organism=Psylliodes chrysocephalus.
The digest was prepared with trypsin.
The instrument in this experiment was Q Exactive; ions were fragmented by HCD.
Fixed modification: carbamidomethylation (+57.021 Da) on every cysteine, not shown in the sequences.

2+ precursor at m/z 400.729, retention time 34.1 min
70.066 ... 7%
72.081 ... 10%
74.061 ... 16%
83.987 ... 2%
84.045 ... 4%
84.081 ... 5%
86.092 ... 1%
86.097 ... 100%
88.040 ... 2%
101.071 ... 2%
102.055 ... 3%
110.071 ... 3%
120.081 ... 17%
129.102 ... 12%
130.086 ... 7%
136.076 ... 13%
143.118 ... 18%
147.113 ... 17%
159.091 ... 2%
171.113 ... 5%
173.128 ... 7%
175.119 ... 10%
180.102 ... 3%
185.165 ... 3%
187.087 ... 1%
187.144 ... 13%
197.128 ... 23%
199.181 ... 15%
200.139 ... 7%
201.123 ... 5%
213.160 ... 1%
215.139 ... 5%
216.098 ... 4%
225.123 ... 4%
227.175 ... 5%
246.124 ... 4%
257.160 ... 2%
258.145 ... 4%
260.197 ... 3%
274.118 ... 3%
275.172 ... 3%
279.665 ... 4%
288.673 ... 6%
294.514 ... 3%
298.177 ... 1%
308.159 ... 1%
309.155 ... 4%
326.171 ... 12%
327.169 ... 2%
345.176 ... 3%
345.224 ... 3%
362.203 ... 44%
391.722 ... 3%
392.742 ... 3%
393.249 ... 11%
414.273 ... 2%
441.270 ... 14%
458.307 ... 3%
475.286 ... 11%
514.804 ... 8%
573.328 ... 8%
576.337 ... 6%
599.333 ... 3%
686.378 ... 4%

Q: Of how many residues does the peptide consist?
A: 7 amino acid residues.

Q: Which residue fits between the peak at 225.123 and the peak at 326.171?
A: Observed 101.048, residue mass 101.048, matched to threonine (T).

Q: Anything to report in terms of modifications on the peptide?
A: Yes. The peptide carries the following: cyclisation to pyroglutamate on the N-terminus.

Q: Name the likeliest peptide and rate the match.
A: [Gln->pyro-Glu]-QLTLSQK - 99%

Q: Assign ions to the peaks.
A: 74.061 = immonium T; 84.045 = a1; 84.081 = immonium K-NH3; 86.097 = immonium L/I; 101.071 = immonium Q; 129.102 = y1-H2O; 130.086 = y1-NH3; 147.113 = y1; 173.128 = internal-LS-CO; 187.144 = internal-LT-CO; 197.128 = a2; 201.123 = internal-LS; 215.139 = internal-LT; 216.098 = internal-SQ; 225.123 = b2; 257.160 = y2-H2O; 258.145 = y2-NH3; 275.172 = y2; 279.665 = y5-H2O++; 288.673 = y5++; 298.177 = a3; 308.159 = b3-H2O; 326.171 = b3; 345.176 = y3-NH3; 362.203 = y3; 391.722 = precursor-H2O++; 475.286 = y4; 576.337 = y5

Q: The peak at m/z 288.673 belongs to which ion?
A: m/z 288.673: y5++, the last 5 residues (TLSQK), charge 2+.

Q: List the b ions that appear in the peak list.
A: b2 and b3.